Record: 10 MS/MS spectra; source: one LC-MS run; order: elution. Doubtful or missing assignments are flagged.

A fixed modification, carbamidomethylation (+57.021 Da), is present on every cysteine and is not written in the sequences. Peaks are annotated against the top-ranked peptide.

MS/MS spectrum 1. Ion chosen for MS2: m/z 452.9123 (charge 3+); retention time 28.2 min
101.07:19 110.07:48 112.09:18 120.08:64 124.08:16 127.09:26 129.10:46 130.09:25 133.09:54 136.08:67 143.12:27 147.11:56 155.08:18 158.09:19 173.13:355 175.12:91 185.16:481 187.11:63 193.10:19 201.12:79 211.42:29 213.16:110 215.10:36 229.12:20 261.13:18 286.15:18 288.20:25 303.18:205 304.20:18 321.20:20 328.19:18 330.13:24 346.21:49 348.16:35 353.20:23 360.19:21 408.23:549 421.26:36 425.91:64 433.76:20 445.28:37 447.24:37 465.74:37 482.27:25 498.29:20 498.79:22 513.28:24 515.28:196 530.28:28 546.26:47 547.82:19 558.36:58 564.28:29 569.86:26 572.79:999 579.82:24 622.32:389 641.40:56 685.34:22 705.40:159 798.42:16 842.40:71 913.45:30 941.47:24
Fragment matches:
| m/z | ion |
|---|---|
| 175.12 | y1 +R |
| 303.18 | y2 +Q |
| 546.26 | y5 +GGE |
| 408.23 | y7 2+ +LR |
| 465.74 | y8 2+ +D |
| 515.28 | y9 2+ +V |
| 572.79 | y10 2+ +D |
| 622.32 | y11 2+ +V |
| 213.16 | b2 +LV |
| 328.19 | b3 +D |
| 158.09 | y1-NH3 |
| 286.15 | y2-NH3 |
| 685.34 | y6-NH3 |
| 798.42 | y7-NH3 |
| 913.45 | y8-NH3 |
| 564.28 | y10-NH3 2+ |
| 185.16 | a2 |
| 187.11 | int. VD-CO |
| 201.12 | int. DL-CO |
| 215.10 | int. VD |
| 229.12 | int. DL |
| 330.13 | int. DVD |
| 101.07 | Imm-Q |
| 112.09 | Imm-R-NH3 |
Possible peptides:
- LVDVDLRGGEQR (99%)
Elemental formula: C56H97N19O20; Species: Cupriavidus necator

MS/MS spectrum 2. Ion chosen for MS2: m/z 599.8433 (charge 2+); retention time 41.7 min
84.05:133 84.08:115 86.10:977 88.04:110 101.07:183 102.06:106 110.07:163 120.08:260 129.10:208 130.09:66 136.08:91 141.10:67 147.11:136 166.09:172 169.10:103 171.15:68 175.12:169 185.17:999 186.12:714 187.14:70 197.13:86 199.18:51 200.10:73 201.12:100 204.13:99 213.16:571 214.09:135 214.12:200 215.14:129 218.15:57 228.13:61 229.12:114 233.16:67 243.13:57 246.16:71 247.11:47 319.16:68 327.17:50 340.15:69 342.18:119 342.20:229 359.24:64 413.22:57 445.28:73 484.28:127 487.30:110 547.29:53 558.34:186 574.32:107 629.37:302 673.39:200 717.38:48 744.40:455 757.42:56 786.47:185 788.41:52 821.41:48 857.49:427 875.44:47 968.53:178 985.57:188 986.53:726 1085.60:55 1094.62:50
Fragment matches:
| m/z | ion |
|---|---|
| 175.12 | y1 +R |
| 246.16 | y2 +A |
| 359.24 | y3 +L |
| 487.30 | y4 +Q |
| 558.34 | y5 +A |
| 629.37 | y6 +A |
| 744.40 | y7 +D |
| 857.49 | y8 +L |
| 986.53 | y9 +E |
| 1085.60 | y10 +V |
| 213.16 | b2 +LV |
| 342.20 | b3 +E |
| 185.17 | a2 |
| 200.10 | int. AQ |
| 201.12 | int. VE-CO |
| 215.14 | int. EL-CO |
| 229.12 | int. VE |
| 243.13 | int. EL |
| 84.05 | Imm-E-H2O |
| 86.10 | Imm-L/I |
| 88.04 | Imm-D |
| 101.07 | Imm-Q |
| 102.06 | Imm-E |
Possible peptides:
- LVELDAAQLAR (50%)
- IVELDAAQLAR (50%)
I/L variants: identical fragment masses.
Probable co-eluting peptide: NVQALVENLAK (2+), giving y1 147.11, b2 214.12, y2 218.15, b3 342.18, b4 413.22, y4 445.28, y5 574.32, y6 673.39, y7 786.47, y9 985.57

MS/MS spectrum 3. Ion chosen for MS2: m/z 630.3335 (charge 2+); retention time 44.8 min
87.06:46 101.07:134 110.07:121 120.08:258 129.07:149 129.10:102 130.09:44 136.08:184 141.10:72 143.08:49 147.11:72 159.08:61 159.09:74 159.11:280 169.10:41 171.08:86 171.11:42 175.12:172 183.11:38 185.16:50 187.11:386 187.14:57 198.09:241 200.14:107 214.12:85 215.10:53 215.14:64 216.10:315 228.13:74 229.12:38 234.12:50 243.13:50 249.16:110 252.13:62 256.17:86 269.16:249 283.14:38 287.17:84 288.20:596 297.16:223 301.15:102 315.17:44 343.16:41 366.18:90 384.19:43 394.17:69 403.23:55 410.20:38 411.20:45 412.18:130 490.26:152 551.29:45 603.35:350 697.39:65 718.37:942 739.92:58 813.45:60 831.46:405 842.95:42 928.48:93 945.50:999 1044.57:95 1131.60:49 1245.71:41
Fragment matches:
| m/z | ion |
|---|---|
| 175.12 | y1 +R |
| 288.20 | y2 +L |
| 403.23 | y3 +D |
| 490.26 | y4 +S |
| 603.35 | y5 +L |
| 718.37 | y6 +D |
| 831.46 | y7 +I |
| 945.50 | y8 +N |
| 1044.57 | y9 +V |
| 1131.60 | y10 +S |
| 129.07 | b2 +GA |
| 216.10 | b3 +S |
| 315.17 | b4 +V |
| 813.45 | y7-H2O |
| 928.48 | y8-NH3 |
| 198.09 | b3-H2O |
| 297.16 | b4-H2O |
| 411.20 | b5-H2O |
| 412.18 | b5-NH3 |
| 101.07 | a2 |
| 287.17 | a4 |
| 159.08 | int. AS |
| 159.11 | int. SV-CO |
| 169.10 | int. SV-H2O |
| 187.11 | int. SV |
| 200.14 | int. NI-CO |
| 214.12 | int. VN |
| 228.13 | int. NI |
| 229.12 | int. ID |
| 283.14 | int. SVN-H2O |
| 301.15 | int. SVN |
| 343.16 | int. NID |
| 87.06 | Imm-N |
Possible peptides:
- GASVNIDLSDLR (99%)
Elemental formula: C52H90N16O20; Species: Cupriavidus necator

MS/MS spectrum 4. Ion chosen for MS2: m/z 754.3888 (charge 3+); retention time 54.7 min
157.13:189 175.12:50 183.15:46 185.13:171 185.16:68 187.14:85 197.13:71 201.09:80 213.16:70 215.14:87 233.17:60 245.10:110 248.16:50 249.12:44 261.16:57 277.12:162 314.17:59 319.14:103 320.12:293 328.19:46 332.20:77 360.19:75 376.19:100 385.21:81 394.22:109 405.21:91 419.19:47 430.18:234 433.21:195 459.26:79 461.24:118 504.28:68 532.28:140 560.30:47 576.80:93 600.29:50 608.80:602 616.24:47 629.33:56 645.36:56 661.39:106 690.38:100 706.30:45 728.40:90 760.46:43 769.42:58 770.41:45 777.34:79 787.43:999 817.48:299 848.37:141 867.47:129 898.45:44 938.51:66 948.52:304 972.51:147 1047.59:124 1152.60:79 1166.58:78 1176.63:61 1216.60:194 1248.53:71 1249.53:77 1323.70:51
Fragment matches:
| m/z | ion |
|---|---|
| 690.38 | y7 |
| 787.43 | y8 +P |
| 394.22 | y8 2+ |
| 972.51 | y10 +GQ |
| 1216.60 | y12 +PM[Oxidation] |
| 608.80 | y12 2+ |
| 320.12 | b3 +GDF |
| 433.21 | b4 +I |
| 532.28 | b5 +V |
| 645.36 | b6 +L |
| 769.42 | y8-H2O |
| 770.41 | y8-NH3 |
| 1152.60 | y12-CH4SO |
| 576.80 | y12-CH4SO 2+ |
| 600.29 | y12-NH3 2+ |
| 728.40 | b7-H2O |
| 405.21 | a4 |
| 504.28 | a5 |
| 185.16 | int. IV-CO |
| 187.14 | int. LT-CO |
| 197.13 | int. LT-H2O |
| 213.16 | int. IV |
| 215.14 | int. LT |
| 233.17 | int. FI-CO |
| 245.10 | int. PM[Oxidation] |
| 261.16 | int. FI |
| 376.19 | int. DFI |
| 430.18 | int. PM[Oxidation]GQ |
Possible peptides:
- GDFIVLTIGEPM[Oxidation]GQPGGTNTLK (90%)
Elemental formula: C99H161N25O33S; Species: Cupriavidus necator

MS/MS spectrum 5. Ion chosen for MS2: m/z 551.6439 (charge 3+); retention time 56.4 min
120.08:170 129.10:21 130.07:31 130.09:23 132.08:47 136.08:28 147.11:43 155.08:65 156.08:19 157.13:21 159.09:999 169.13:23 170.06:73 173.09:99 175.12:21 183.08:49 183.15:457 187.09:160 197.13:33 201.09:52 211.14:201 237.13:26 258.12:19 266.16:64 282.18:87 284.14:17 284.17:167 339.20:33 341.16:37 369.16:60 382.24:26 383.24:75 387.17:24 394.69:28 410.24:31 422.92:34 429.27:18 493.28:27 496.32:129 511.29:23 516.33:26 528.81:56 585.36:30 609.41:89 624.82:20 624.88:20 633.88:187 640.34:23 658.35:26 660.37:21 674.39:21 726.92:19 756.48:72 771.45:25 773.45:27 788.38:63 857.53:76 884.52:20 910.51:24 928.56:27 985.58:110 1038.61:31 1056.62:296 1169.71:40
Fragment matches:
| m/z | ion |
|---|---|
| 147.11 | y1 +K |
| 284.17 | y2 +H |
| 383.24 | y3 +V |
| 496.32 | y4 +L |
| 609.41 | y5 +I |
| 756.48 | y6 +F |
| 857.53 | y7 +T |
| 429.27 | y7 2+ |
| 928.56 | y8 +A |
| 985.58 | y9 +G |
| 1056.62 | y10 +A |
| 528.81 | y10 2+ |
| 1169.71 | y11 +I |
| 585.36 | y11 2+ |
| 633.88 | y12 2+ +P |
| 422.92 | y12 3+ |
| 726.92 | y13 2+ +W |
| 201.09 | b2 +EA |
| 387.17 | b3 +W |
| 129.10 | y1-H2O |
| 130.09 | y1-NH3 |
| 266.16 | y2-H2O |
| 1038.61 | y10-H2O |
| 624.88 | y12-H2O 2+ |
| 183.08 | b2-H2O |
| 369.16 | b3-H2O |
| 173.09 | a2 |
| 183.15 | int. PI-CO |
| 211.14 | int. PI |
| 237.13 | int. VH |
| 258.12 | int. AW |
| 282.18 | int. PIA |
| 284.14 | int. WP |
| 339.20 | int. PIAG |
| 410.24 | int. PIAGA |
| 511.29 | int. PIAGAT |
| 120.08 | Imm-F |
| 159.09 | Imm-W |
Possible peptides:
- EAWPIAGATFILVHK (99%)
Elemental formula: C80H121N19O19; Species: Cupriavidus necator

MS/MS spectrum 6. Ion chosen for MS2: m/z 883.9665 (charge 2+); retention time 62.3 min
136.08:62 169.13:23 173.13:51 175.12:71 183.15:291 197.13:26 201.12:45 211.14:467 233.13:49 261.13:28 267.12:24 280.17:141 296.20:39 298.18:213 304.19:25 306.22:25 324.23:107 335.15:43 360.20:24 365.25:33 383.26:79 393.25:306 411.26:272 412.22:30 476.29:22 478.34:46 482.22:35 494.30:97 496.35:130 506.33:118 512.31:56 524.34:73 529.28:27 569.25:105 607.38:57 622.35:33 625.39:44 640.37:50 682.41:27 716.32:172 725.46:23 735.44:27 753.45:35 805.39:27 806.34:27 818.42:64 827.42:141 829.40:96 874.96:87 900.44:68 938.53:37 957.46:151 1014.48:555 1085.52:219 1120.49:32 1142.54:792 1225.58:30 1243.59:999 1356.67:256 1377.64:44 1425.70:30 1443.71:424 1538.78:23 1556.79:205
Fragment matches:
| m/z | ion |
|---|---|
| 175.12 | y1 +R |
| 335.15 | y2 +C |
| 482.22 | y3 +F |
| 569.25 | y4 +S |
| 716.32 | y5 +F |
| 829.40 | y6 +I |
| 900.44 | y7 +A |
| 957.46 | y8 +G |
| 1014.48 | y9 +G |
| 1085.52 | y10 +A |
| 1142.54 | y11 +G |
| 1243.59 | y12 +T |
| 1356.67 | y13 +L |
| 1443.71 | y14 +S |
| 1556.79 | y15 +L |
| 827.42 | y16 2+ +P |
| 211.14 | b2 +LP |
| 324.23 | b3 +L |
| 411.26 | b4 +S |
| 524.34 | b5 +L |
| 625.39 | b6 +T |
| 682.41 | b7 +G |
| 753.45 | b8 +A |
| 938.53 | b11 +GGA |
| 1225.58 | y12-H2O |
| 1425.70 | y14-H2O |
| 1538.78 | y15-H2O |
| 818.42 | y16-H2O 2+ |
| 306.22 | b3-H2O |
| 393.25 | b4-H2O |
| 506.33 | b5-H2O |
| 607.38 | b6-H2O |
| 735.44 | b8-H2O |
| 183.15 | a2 |
| 383.26 | a4 |
| 496.35 | a5 |
| 725.46 | a8 |
| 874.96 | parent-H2O 2+ |
| 173.13 | int. LS-CO |
| 201.12 | int. LS |
| 280.17 | int. PLS-H2O |
| 298.18 | int. PLS |
| 512.31 | int. PLSLT |
Possible peptides:
- LPLSLTGAGGAIFSFCR (99%)
Elemental formula: C80H127N21O22S; Species: Cupriavidus necator

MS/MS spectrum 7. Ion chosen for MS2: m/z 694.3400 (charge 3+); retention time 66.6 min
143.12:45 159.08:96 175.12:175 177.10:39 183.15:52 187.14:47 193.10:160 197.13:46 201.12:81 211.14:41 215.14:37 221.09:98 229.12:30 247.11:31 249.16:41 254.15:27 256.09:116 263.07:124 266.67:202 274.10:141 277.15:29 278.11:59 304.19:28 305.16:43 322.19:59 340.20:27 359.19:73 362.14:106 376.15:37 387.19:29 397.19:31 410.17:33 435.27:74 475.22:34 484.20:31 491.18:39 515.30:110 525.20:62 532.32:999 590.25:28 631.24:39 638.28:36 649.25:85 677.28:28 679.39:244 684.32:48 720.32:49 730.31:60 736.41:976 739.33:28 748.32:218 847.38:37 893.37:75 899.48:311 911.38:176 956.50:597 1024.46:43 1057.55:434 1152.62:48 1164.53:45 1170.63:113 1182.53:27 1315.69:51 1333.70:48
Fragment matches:
| m/z | ion |
|---|---|
| 175.12 | y1 +R |
| 322.19 | y2 +F |
| 435.27 | y3 +L |
| 532.32 | y4 +P |
| 266.67 | y4 2+ |
| 679.39 | y5 +F |
| 340.20 | y5 2+ |
| 736.41 | y6 +G |
| 899.48 | y7 +Y |
| 956.50 | y8 +G |
| 1057.55 | y9 +T |
| 1170.63 | y10 +L |
| 1333.70 | y11 +Y |
| 159.08 | b2 +AS |
| 274.10 | b3 +D |
| 387.19 | b4 +I |
| 649.25 | b6 +DM[Oxidation] |
| 748.32 | b7 +V |
| 911.38 | b8 +Y |
| 1024.46 | b9 +L |
| 1182.53 | b11 +TG |
| 305.16 | y2-NH3 |
| 515.30 | y4-NH3 |
| 1152.62 | y10-H2O |
| 1315.69 | y11-H2O |
| 256.09 | b3-H2O |
| 484.20 | b5-H2O |
| 631.24 | b6-H2O |
| 684.32 | b7-CH4SO |
| 730.31 | b7-H2O |
| 847.38 | b8-CH4SO |
| 893.37 | b8-H2O |
| 1164.53 | b11-H2O |
| 359.19 | a4 |
| 720.32 | a7 |
| 183.15 | int. PL-CO |
| 187.14 | int. LT-CO |
| 193.10 | int. GY-CO |
| 197.13 | int. LT-H2O |
| 201.12 | int. DI-CO |
| 211.14 | int. PL |
| 215.14 | int. LT |
| 221.09 | int. GY |
| 229.12 | int. DI |
| 247.11 | int. M[Oxidation]V |
| 249.16 | int. YL-CO |
| 263.07 | int. DM[Oxidation] |
| 277.15 | int. YL |
| 278.11 | int. GYG |
| 362.14 | int. DM[Oxidation]V |
| 376.15 | int. IDM[Oxidation] |
| 410.17 | int. M[Oxidation]VY |
| 475.22 | int. IDM[Oxidation]V |
| 491.18 | int. DIDM[Oxidation] |
| 525.20 | int. DM[Oxidation]VY |
Possible peptides:
- ASDIDM[Oxidation]VYLTGYGFPLFR (99%)
Elemental formula: C97H141N21O28S; Species: Cupriavidus necator

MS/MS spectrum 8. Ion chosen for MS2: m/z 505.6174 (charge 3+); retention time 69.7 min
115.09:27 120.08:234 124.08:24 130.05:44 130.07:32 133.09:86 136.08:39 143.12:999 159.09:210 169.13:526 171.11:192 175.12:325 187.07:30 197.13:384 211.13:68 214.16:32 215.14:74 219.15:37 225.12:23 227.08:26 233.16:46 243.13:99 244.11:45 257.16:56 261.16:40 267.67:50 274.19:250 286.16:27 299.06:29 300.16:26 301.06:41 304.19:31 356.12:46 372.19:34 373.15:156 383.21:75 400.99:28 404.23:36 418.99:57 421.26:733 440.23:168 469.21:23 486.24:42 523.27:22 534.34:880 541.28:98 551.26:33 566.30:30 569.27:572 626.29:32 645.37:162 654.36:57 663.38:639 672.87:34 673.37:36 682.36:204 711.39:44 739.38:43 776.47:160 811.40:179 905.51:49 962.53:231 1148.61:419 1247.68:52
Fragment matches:
| m/z | ion |
|---|---|
| 175.12 | y1 +R |
| 274.19 | y2 +V |
| 421.26 | y3 +F |
| 211.13 | y3 2+ |
| 534.34 | y4 +L |
| 267.67 | y4 2+ |
| 663.38 | y5 +E |
| 776.47 | y6 +I |
| 905.51 | y7 +E |
| 962.53 | y8 +G |
| 1148.61 | y9 +W |
| 1247.68 | y10 +V |
| 672.87 | y11 2+ +P |
| 171.11 | b2 +GI |
| 739.38 | b7 |
| 257.16 | y2-NH3 |
| 404.23 | y3-NH3 |
| 645.37 | y5-H2O |
| 566.30 | y9-NH3 2+ |
| 143.12 | a2 |
| 711.39 | a7 |
| 169.13 | int. PV-CO |
| 187.07 | int. GE |
| 197.13 | int. PV |
| 215.14 | int. EI-CO |
| 225.12 | int. EI-H2O |
| 233.16 | int. LF-CO |
| 243.13 | int. EI |
| 244.11 | int. WG |
| 261.16 | int. LF |
| 286.16 | int. VW |
| 300.16 | int. GEI |
| 373.15 | int. WGE |
| 440.23 | int. PVWG |
| 486.24 | int. WGEI |
| 569.27 | int. PVWGE |
| 682.36 | int. PVWGEI |
| 120.08 | Imm-F |
| 159.09 | Imm-W |
| 673.37 | y11 2+ iso1 |
Possible peptides:
- GIPVWGEIELFVR (99%)
Elemental formula: C73H111N17O18; Species: Cupriavidus necator

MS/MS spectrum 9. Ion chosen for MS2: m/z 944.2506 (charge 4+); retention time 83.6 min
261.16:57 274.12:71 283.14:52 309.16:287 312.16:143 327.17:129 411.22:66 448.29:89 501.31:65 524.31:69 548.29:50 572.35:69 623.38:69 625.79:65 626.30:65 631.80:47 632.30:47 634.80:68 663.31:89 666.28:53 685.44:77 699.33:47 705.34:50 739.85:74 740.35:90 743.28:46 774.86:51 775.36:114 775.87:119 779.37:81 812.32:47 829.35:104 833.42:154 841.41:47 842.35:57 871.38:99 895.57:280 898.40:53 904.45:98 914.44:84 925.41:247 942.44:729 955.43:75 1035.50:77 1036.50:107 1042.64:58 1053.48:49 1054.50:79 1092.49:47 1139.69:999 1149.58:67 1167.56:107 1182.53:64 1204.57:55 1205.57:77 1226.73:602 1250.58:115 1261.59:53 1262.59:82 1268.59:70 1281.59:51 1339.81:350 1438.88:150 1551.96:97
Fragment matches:
| m/z | ion |
|---|---|
| 501.31 | y5 |
| 572.35 | y6 +A |
| 685.44 | y7 +L |
| 895.57 | y9 +PI |
| 448.29 | y9 2+ |
| 1042.64 | y10 +F |
| 1139.69 | y11 +P |
| 1226.73 | y12 +S |
| 1339.81 | y13 +L |
| 1438.88 | y14 +V |
| 1551.96 | y15 +L |
| 666.28 | b6 |
| 829.35 | b7 +Y |
| 942.44 | b8 +I |
| 1268.59 | b11 +PQT |
| 812.32 | b7-NH3 |
| 925.41 | b8-NH3 |
| 1250.58 | b11-H2O |
| 914.44 | a8 |
| 283.14 | int. PAN |
| 309.16 | int. PQT-H2O |
| 312.16 | int. DPV |
| 327.17 | int. PQT |
| 411.22 | int. PVDV |
| 524.31 | int. PVDVL |
| 623.38 | int. PVDVLV |
Possible peptides:
- YPANYGYIPQTLSGDGDPVDVLVLSPFPILAGAVVR (90%)
Elemental formula: C176H269N41O51; Species: Cupriavidus necator
Probable co-eluting peptide: FPDPLM[Oxidation]NPYLGFSALLMAGLDGVMNK (3+), giving y2 261.16, y5 548.29, y6 663.31, y8 833.42, y9 904.45, y10 1035.50, b10 1204.57, b11 1261.59

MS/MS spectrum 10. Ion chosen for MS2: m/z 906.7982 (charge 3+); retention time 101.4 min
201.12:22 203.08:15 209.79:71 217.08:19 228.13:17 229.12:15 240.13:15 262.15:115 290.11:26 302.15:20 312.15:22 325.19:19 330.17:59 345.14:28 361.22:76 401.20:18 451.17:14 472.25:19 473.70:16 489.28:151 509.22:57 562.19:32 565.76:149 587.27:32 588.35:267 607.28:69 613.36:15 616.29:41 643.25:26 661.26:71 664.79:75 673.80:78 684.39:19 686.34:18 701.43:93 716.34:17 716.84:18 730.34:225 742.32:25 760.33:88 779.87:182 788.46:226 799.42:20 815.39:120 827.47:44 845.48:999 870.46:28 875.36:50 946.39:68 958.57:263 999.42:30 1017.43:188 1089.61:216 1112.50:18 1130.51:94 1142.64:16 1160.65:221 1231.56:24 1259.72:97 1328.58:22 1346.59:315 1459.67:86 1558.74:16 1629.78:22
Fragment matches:
| m/z | ion |
|---|---|
| 262.15 | y2 +SR |
| 361.22 | y3 +V |
| 489.28 | y4 +Q |
| 588.35 | y5 +V |
| 701.43 | y6 +L |
| 788.46 | y7 +S |
| 845.48 | y8 +G |
| 958.57 | y9 +L |
| 1089.61 | y10 +M |
| 1160.65 | y11 +A |
| 1259.72 | y12 +V |
| 345.14 | b4 |
| 562.19 | b6 +GC |
| 661.26 | b7 +V |
| 760.33 | b8 +V |
| 875.36 | b9 +D |
| 946.39 | b10 +A |
| 1017.43 | b11 +A |
| 1130.51 | b12 +I |
| 1231.56 | b13 +T |
| 1346.59 | b14 +D |
| 1459.67 | b15 +I |
| 1558.74 | b16 +V |
| 1629.78 | b17 +A |
| 472.25 | y4-NH3 |
| 827.47 | y8-H2O |
| 1142.64 | y11-H2O |
| 643.25 | b7-H2O |
| 742.32 | b8-H2O |
| 999.42 | b11-H2O |
| 1112.50 | b12-H2O |
| 1328.58 | b14-H2O |
| 201.12 | int. SL |
| 203.08 | int. AM |
| 217.08 | int. TD |
| 228.13 | int. VQ |
| 229.12 | int. DI |
| 302.15 | int. VAM |
| 312.15 | int. ITD-H2O |
| 330.17 | int. ITD |
| 401.20 | int. AITD |
Possible peptides:
- ASGEGCVVDAAITDIVAMLGSLVQVSR (99%)
Elemental formula: C114H196N32O40S2; Species: Cupriavidus necator

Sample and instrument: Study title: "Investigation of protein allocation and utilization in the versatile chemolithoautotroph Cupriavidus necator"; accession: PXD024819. Sample organism: Cupriavidus necator H16. Bead-beating lysis in urea/TEAB, DTT reduction, chloroacetamide alkylation, Lys-C and trypsin digestion, SPE cleanup; nanoLC C18 (50 cm) 90 min gradient on Q Exactive HF, data-dependent top-8 acquisition, label-free. Experimental condition: strain: H16 (DSM 428); genome: GCA_000009285.2; material: whole cells; setting: chemostat steady state; medium: minimal medium, ammonium limitation (fructose carbon source); dilution rate: 0.25 per hour. The proteins were cleaved with trypsin. Measured on Q Exactive HF (HCD).